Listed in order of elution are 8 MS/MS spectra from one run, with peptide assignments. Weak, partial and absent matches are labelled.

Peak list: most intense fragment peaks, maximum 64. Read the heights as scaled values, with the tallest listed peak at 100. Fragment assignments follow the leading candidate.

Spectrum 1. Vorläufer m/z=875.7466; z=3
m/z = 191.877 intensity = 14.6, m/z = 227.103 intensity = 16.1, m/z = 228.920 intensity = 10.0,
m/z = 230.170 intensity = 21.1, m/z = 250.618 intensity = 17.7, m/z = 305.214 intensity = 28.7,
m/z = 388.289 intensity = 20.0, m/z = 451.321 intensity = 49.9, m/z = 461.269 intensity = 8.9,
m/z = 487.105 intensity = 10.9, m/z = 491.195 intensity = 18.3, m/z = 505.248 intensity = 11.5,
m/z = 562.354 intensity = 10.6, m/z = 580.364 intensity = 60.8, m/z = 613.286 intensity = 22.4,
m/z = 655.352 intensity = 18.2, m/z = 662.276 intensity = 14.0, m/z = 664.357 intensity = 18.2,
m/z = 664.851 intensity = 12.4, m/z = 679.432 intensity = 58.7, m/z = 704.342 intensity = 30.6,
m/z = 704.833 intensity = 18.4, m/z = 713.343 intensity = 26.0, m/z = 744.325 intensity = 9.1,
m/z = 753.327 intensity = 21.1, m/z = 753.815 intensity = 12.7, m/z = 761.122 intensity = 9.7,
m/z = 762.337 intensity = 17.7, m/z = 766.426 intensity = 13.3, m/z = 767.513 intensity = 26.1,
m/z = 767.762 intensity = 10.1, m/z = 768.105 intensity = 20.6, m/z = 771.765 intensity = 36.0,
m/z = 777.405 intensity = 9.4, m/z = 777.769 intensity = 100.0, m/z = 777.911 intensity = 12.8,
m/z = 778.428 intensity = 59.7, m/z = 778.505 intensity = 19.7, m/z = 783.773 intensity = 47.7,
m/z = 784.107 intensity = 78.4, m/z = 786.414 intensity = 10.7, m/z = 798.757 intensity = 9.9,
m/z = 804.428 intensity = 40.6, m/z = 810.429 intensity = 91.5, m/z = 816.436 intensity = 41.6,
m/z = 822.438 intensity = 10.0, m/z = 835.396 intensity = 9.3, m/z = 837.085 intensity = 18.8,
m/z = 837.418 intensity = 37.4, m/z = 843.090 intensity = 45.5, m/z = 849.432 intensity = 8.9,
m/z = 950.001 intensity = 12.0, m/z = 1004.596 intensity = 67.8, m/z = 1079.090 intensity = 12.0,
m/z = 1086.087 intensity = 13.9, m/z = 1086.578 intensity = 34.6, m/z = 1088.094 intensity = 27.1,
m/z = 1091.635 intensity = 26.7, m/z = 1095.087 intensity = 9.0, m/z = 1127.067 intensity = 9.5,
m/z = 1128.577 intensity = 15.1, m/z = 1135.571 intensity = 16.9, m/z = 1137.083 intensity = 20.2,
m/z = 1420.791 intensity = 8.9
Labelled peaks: 451.321 -> y1 | 580.364 -> y2 | 679.432 -> y3 | 778.505 -> y4 | 1004.596 -> y6 | 1091.635 -> y7 | 1420.791 -> y10 | 562.354 -> y2-H2O | 461.269 -> b2-H3PO4 | 662.276 -> b8-H3PO4 2+ | 762.337 -> b10-H3PO4 2+ | 843.090 -> prec-H3PO4 3+ | 305.214 -> tag ion
Likeliest peptide: (tmtpro)-S(ph)SRRS(ph)S(ph)SELSPEVVEK(tmtpro)
Match confidence: long shot
Alternatives: (tmtpro)-SS(ph)RRS(ph)S(ph)SELSPEVVEK(tmtpro) (long shot); (tmtpro)-S(ph)SRRSS(ph)S(ph)ELSPEVVEK(tmtpro) (long shot); (tmtpro)-SS(ph)RRSS(ph)S(ph)ELSPEVVEK(tmtpro) (long shot)
Measured neutral mass: 2624.218 Da

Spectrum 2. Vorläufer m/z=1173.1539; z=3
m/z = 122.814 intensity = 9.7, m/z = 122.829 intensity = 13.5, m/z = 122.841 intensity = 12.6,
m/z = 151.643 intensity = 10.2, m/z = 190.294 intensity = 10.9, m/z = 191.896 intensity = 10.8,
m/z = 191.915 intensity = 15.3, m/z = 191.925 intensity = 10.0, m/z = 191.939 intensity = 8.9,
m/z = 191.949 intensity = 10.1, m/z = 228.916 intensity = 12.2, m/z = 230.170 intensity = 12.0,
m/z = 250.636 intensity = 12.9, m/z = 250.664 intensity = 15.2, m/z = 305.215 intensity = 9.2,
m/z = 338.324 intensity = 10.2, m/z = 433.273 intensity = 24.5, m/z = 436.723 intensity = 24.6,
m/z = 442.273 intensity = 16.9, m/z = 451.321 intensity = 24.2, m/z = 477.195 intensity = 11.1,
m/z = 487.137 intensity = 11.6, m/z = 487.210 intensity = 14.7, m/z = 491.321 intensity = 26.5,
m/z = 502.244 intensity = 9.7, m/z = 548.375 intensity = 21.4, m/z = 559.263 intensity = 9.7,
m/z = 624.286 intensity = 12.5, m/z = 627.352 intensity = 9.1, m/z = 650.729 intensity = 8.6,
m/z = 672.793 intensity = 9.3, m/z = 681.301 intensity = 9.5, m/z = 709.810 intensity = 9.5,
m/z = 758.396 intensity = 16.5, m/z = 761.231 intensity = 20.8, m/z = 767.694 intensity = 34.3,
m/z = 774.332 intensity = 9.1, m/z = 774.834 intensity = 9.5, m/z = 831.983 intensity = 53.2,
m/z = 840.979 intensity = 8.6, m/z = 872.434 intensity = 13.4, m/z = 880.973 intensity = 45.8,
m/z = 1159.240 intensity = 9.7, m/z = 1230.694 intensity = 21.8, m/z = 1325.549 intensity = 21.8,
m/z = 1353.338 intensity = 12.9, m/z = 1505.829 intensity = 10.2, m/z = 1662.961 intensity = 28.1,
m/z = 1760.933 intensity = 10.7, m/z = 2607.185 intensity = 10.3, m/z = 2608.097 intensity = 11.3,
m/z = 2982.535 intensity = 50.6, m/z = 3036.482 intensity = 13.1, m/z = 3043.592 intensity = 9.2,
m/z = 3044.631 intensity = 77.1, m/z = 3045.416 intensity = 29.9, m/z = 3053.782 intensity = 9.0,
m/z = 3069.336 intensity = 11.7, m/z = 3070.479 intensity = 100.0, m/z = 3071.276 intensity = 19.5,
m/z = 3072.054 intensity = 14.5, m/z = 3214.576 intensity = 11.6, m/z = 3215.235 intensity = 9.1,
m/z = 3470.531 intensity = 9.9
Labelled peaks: 624.286 -> y11 2+ | 442.273 -> b1 | 627.352 -> b3 | 758.396 -> b4 | 872.434 -> b5 | 436.723 -> b5 2+ | 502.244 -> b6 2+ | 559.263 -> b7 2+ | 681.301 -> b9 2+ | 709.810 -> b10 2+ | 774.332 -> b11 2+ | 672.793 -> b9-NH3 2+ | 305.215 -> tag ion | 774.834 -> b11 2+ 13C
Likeliest peptide: (tmtpro)-HANMNMNEDGESTPSS(ph)PSEEHTATDNIAF
Match confidence: long shot
Alternatives: (tmtpro)-HANMNMNEDGEST(ph)PSSPSEEHTATDNIAF (long shot); (tmtpro)-HANMNMNEDGESTPSSPS(ph)EEHTATDNIAF (long shot); (tmtpro)-HANMNMNEDGES(ph)TPSSPSEEHTATDNIAF (long shot)
Measured neutral mass: 3516.440 Da

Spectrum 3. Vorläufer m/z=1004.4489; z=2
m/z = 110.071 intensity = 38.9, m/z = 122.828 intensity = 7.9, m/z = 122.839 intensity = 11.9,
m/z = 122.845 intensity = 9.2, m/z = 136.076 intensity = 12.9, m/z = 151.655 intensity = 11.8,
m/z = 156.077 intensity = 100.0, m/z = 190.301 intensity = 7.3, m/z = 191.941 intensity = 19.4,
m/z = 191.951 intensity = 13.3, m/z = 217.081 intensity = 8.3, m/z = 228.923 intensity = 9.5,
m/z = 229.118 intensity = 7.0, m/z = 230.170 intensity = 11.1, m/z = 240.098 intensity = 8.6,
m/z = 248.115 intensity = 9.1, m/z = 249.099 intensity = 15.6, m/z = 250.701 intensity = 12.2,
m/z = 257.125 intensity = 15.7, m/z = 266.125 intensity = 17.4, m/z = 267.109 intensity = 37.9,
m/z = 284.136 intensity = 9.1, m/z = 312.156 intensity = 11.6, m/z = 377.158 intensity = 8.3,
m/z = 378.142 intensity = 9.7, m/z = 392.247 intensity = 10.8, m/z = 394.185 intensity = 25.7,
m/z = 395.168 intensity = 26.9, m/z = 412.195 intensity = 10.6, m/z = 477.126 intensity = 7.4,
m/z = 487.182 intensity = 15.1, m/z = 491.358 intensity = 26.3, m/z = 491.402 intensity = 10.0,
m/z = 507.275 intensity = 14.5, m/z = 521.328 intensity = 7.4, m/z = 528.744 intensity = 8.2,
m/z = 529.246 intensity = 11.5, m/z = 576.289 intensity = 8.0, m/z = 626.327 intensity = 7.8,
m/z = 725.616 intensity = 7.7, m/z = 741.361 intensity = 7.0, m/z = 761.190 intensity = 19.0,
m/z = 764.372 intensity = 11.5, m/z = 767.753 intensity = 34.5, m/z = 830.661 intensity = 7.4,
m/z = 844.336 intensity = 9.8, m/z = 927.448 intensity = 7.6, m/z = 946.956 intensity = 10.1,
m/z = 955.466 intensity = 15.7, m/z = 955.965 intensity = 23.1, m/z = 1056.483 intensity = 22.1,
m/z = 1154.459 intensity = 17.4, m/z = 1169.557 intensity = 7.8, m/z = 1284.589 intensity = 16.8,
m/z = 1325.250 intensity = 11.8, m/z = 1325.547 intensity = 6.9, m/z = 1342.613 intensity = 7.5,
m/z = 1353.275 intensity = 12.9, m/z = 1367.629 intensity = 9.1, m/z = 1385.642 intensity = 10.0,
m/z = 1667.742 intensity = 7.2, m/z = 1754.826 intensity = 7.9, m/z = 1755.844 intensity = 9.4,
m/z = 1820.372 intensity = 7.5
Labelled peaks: 156.077 -> y1 | 284.136 -> y2 | 412.195 -> y3 | 626.327 -> y5 | 741.361 -> y6 | 392.247 -> b1 | 507.275 -> b2 | 1154.459 -> b7 | 266.125 -> y2-H2O | 267.109 -> y2-NH3 | 394.185 -> y3-H2O | 395.168 -> y3-NH3 | 764.372 -> b5-H3PO4 | 844.336 -> b5-H2O | 927.448 -> b6-H3PO4 | 1056.483 -> b7-H3PO4 | 1169.557 -> b8-H3PO4 | 1284.589 -> b9-H3PO4 | 1385.642 -> b10-H3PO4 | 955.466 -> prec-H3PO4 2+ | 217.081 -> DT internal | 229.118 -> LD internal | 257.125 -> QQ internal | 110.071 -> Imm-H | 136.076 -> Imm-Y | 955.965 -> prec-H3PO4 2+ 13C
Likeliest peptide: (tmtpro)-SDS(ph)STYELDTIQQH
Match confidence: likely
Alternatives: (tmtpro)-SDSS(ph)TYELDTIQQH (long shot); (tmtpro)-SDSST(ph)YELDTIQQH (long shot)
Measured neutral mass: 2006.883 Da

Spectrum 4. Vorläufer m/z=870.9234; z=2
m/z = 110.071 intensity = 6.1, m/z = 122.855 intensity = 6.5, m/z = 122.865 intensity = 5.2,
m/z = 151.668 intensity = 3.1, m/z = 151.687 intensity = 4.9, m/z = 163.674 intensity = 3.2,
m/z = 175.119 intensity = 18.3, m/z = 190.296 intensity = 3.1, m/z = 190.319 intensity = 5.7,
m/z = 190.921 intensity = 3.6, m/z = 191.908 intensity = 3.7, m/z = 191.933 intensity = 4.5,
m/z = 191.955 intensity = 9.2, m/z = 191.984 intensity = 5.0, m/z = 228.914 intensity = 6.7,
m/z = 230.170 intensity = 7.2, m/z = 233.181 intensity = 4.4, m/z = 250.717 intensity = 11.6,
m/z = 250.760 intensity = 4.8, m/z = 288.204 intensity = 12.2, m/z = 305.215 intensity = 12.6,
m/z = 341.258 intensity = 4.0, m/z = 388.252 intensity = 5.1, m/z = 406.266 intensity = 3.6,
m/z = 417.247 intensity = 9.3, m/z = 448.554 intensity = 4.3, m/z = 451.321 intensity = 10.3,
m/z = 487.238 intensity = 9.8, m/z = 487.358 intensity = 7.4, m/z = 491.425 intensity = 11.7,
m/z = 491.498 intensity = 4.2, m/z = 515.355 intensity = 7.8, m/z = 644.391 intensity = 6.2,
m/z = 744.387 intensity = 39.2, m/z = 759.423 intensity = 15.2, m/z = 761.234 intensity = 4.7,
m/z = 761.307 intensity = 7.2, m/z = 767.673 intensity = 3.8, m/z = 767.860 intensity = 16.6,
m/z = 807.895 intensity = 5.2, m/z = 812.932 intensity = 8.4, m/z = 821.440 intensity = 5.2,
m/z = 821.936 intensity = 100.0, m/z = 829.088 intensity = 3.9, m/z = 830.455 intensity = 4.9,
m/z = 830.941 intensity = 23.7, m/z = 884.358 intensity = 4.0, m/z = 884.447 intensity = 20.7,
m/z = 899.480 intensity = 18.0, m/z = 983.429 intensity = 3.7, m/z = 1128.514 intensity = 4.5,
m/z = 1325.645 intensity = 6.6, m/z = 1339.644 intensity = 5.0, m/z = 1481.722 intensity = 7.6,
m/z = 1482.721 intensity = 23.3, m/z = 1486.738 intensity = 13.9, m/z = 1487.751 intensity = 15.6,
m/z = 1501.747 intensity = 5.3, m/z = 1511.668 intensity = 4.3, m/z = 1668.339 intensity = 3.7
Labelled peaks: 175.119 -> y1 | 288.204 -> y2 | 417.247 -> y3 | 744.387 -> y6 | 515.355 -> b2 | 644.391 -> b3 | 759.423 -> b4 | 830.455 -> b5 | 884.447 -> y8-H3PO4 | 1128.514 -> y10-H3PO4 | 899.480 -> b6-H3PO4 | 487.358 -> a2 | 821.936 -> prec-H3PO4 2+ | 305.215 -> tag ion
Likeliest peptide: (tmtpro)-PIEDAS(ph)PTEELR
Match confidence: near certain
Modifications: a TMTpro tag on the N-terminus and phosphorylation on S6
Measured neutral mass: 1739.832 Da

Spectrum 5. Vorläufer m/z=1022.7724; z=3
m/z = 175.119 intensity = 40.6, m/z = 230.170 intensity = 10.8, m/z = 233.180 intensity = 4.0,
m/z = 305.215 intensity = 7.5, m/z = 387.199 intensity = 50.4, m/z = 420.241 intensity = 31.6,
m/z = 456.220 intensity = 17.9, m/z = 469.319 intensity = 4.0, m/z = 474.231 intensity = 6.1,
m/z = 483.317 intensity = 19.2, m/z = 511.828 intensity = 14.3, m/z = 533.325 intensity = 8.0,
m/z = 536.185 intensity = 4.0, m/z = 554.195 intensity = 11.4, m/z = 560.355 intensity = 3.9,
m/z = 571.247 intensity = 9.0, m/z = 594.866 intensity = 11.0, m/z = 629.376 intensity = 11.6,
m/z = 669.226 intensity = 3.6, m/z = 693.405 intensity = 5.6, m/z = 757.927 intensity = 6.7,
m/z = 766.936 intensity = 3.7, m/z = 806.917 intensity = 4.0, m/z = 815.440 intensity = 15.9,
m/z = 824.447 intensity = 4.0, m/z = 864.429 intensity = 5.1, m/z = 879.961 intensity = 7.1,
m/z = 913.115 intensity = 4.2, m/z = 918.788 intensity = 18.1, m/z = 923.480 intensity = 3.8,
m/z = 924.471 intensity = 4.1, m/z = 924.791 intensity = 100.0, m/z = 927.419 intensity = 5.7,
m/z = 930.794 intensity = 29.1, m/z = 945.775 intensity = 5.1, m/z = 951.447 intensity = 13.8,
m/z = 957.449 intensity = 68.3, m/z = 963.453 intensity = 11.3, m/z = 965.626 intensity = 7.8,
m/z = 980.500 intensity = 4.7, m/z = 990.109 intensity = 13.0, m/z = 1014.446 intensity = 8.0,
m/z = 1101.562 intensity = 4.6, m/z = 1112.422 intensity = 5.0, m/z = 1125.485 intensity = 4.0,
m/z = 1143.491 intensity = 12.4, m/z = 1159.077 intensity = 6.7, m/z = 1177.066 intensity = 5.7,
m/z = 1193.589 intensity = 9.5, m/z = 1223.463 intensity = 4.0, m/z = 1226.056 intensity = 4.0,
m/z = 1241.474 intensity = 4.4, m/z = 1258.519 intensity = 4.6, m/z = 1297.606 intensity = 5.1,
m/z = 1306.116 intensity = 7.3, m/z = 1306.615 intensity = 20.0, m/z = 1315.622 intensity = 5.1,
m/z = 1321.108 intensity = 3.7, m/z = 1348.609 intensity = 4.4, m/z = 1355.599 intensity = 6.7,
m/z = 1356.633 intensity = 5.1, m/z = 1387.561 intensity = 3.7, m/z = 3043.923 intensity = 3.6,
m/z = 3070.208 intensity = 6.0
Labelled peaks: 175.119 -> y1 | 387.199 -> y3 | 554.195 -> y4 | 669.226 -> y5 | 1112.422 -> y10 | 1241.474 -> y11 | 420.241 -> b1 | 533.325 -> b2 | 965.626 -> b3 | 483.317 -> b3 2+ | 511.828 -> b4 2+ | 560.355 -> b5 2+ | 456.220 -> y4-H3PO4 | 536.185 -> y4-H2O | 571.247 -> y5-H3PO4 | 927.419 -> y9-H3PO4 | 1014.446 -> y10-H3PO4 | 1143.491 -> y11-H3PO4 | 1223.463 -> y11-H2O | 1258.519 -> y12-H3PO4 | 1387.561 -> y13-H3PO4 | 594.866 -> b6-H3PO4 2+ | 806.917 -> b9-H3PO4 2+ | 864.429 -> b10-H3PO4 2+ | 990.109 -> prec-H3PO4 3+ | 305.215 -> tag ion
Likeliest peptide: (tmtpro)-DLK(tmtpro)GPS(ph)S(ph)QEDESGGLEDS(ph)PDR
Match confidence: near certain
Modifications: a TMTpro tag on the N-terminus, a TMTpro tag on K3, phosphorylation on S6, phosphorylation on S7 and phosphorylation on S18
Measured neutral mass: 3065.295 Da

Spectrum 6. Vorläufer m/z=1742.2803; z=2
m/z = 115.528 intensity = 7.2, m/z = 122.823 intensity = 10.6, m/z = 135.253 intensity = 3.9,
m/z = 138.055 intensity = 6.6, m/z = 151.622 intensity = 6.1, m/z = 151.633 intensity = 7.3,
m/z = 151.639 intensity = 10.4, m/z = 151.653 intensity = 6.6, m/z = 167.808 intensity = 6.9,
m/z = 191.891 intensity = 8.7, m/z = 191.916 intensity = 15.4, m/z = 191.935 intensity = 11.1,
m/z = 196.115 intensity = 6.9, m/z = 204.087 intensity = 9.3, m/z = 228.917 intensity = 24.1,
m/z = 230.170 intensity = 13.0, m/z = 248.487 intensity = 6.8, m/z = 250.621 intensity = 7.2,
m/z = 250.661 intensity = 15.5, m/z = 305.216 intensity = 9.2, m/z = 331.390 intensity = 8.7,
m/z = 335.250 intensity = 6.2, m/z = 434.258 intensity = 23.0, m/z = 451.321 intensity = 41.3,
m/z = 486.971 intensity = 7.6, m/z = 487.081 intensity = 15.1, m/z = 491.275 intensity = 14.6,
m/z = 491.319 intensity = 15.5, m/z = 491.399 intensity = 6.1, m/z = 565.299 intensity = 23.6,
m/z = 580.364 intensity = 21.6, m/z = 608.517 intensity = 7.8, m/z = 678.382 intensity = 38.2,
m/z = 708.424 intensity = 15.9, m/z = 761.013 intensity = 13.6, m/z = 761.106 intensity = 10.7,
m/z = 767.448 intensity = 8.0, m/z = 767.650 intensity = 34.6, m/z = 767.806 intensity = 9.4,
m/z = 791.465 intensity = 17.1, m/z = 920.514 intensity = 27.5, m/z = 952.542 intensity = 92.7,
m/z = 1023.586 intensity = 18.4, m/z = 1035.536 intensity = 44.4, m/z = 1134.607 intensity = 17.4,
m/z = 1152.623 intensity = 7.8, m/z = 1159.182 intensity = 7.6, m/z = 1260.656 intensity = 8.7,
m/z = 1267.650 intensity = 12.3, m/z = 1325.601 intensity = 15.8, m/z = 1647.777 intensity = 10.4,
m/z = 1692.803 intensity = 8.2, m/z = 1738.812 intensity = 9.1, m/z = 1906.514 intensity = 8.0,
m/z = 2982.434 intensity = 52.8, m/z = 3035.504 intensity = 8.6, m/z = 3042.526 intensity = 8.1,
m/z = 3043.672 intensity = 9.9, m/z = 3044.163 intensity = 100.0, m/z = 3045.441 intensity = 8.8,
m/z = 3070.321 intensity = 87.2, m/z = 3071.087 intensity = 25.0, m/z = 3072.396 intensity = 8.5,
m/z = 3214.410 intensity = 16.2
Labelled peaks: 451.321 -> y1 | 580.364 -> y2 | 708.424 -> y3 | 952.542 -> y5 | 1023.586 -> y6 | 1152.623 -> y7 | 1267.650 -> y8 | 434.258 -> b1 | 565.299 -> b2 | 678.382 -> b3 | 791.465 -> b4 | 920.514 -> b5 | 1035.536 -> b6 | 1134.607 -> b7 | 1260.656 -> b9-H3PO4 | 1647.777 -> b12-H3PO4 | 1692.803 -> prec-H3PO4 2+ | 305.216 -> tag ion
Likeliest peptide: (tmtpro)-EMLLEDVGS(ph)EEEPEEDDEAPFQEK(tmtpro) selected as M+1
Match confidence: near certain
Modifications: a TMTpro tag on the N-terminus, phosphorylation on S9 and a TMTpro tag on K24
Measured neutral mass: 3482.546 Da (M+1 peak)

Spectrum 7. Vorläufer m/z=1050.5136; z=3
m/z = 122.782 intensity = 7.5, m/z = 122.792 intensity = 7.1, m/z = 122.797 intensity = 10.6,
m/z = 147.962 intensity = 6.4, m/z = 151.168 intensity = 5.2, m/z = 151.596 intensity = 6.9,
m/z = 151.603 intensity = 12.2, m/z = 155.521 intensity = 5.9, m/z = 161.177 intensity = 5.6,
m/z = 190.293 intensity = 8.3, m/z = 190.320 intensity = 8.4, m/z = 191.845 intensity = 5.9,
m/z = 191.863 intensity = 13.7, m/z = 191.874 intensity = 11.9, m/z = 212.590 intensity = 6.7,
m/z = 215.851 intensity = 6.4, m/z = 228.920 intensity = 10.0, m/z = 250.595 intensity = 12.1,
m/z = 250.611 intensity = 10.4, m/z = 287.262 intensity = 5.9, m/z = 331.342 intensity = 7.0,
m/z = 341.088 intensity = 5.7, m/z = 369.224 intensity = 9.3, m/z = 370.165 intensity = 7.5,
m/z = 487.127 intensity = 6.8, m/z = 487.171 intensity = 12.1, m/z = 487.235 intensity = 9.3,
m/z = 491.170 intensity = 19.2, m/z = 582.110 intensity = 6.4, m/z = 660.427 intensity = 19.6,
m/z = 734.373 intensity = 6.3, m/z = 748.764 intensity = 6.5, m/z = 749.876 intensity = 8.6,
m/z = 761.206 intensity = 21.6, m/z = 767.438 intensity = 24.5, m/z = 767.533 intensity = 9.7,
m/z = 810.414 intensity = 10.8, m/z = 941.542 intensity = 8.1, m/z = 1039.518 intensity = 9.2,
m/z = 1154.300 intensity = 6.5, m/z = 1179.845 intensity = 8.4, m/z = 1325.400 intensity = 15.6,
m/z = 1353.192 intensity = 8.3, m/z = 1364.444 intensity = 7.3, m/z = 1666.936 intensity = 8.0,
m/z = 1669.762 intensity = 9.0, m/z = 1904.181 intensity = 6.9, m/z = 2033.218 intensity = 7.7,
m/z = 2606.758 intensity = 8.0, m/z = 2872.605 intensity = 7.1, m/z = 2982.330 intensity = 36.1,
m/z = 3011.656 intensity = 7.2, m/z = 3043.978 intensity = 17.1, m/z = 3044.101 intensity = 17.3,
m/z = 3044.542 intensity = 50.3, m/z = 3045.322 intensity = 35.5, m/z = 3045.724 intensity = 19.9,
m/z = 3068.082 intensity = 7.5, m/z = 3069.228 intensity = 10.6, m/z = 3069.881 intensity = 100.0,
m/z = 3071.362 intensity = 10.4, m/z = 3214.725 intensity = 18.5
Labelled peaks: 369.224 -> y3 | 810.414 -> y7 | 660.427 -> b3 | 1039.518 -> b6 | 941.542 -> b6-H3PO4
Likeliest peptide: (tmtpro)-EIIPDS(ph)PMDVDEALTVTQPESQPPR selected as M+1
Match confidence: toss-up
Measured neutral mass: 3148.519 Da (M+1 peak)

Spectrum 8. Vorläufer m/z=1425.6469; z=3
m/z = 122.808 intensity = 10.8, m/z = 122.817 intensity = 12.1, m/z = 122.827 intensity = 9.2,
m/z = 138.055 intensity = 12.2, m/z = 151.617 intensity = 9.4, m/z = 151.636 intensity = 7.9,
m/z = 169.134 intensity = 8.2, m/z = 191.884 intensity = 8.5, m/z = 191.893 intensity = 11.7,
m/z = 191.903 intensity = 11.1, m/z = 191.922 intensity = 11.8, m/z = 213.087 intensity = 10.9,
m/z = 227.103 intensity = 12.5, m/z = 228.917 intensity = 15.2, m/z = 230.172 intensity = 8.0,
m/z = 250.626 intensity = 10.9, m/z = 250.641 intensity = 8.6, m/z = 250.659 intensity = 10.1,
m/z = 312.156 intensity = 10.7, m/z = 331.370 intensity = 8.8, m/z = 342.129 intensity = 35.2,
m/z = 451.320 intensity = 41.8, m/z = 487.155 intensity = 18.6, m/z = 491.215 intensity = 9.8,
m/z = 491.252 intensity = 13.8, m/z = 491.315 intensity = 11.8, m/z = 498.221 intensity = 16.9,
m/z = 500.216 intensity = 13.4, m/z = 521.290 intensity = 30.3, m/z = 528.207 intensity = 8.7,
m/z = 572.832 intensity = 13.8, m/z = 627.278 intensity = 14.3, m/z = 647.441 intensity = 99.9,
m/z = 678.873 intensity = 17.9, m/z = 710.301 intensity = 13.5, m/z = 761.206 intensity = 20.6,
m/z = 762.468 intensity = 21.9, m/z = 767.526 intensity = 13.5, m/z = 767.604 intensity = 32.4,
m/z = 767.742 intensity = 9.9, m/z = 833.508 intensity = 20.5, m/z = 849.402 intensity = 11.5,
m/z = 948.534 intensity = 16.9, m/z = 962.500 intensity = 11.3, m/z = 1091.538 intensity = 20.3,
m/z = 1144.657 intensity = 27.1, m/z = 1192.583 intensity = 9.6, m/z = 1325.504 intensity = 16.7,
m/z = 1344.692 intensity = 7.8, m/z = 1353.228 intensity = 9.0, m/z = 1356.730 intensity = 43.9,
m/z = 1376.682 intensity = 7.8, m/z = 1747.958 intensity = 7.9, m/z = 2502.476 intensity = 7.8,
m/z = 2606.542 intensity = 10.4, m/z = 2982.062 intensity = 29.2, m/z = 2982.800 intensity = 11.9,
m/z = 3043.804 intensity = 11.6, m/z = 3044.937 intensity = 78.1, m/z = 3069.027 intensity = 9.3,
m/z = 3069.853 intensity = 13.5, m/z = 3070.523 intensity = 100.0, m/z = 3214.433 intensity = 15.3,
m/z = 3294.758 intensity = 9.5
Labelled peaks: 451.320 -> y1 | 647.441 -> y3 | 762.468 -> y4 | 833.508 -> y5 | 948.534 -> y6 | 1144.657 -> y8 | 572.832 -> y8 2+ | 1356.730 -> y10 | 678.873 -> y10 2+ | 521.290 -> b2 | 849.402 -> b5 | 962.500 -> b6 | 1091.538 -> b7 | 1192.583 -> b8 | 3214.433 -> y27-H3PO4 | 312.156 -> VPD internal | 342.129 -> PED internal | 498.221 -> PVDAD internal | 528.207 -> PEDW internal | 627.278 -> PEDWV internal
Likeliest peptide: (tmtpro)-TDPAC(cam)LETGQDS(ph)EDDSGEPEDWVPDPVDADPVK(tmtpro) selected as M+1
Match confidence: toss-up
Alternatives: (tmtpro)-TDPAC(cam)LETGQDSEDDS(ph)GEPEDWVPDPVDADPVK(tmtpro) selected as M+1 (long shot)
Measured neutral mass: 4273.919 Da (M+1 peak)

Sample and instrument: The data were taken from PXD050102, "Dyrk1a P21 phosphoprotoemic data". Sample species: Mus musculus. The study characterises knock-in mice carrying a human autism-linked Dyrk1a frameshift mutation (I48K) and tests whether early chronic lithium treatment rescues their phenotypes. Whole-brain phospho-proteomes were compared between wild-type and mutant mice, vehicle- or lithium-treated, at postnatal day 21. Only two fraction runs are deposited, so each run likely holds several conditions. Sample details: material: whole brain; time: postnatal day 21; extract: phosphopeptide immunoaffinity enrichment. The digesting enzyme was trypsin. Spectra were acquired by HCD fragmentation; the instrument was Orbitrap Fusion.